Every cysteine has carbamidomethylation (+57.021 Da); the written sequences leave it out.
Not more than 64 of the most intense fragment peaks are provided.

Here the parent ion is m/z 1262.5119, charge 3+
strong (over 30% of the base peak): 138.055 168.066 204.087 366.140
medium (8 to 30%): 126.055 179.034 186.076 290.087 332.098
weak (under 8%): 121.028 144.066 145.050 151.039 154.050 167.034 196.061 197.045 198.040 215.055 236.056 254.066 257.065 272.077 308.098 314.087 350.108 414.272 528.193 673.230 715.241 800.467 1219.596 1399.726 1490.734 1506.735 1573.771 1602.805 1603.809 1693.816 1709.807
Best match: no confident match
Neutral mass: 3784.514 Da

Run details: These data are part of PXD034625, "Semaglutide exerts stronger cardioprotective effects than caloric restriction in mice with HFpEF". In terms of species, the sample is from Mus musculus. Sample conditions: material: blood plasma. The protease here was trypsin. Fragmentation | HCD.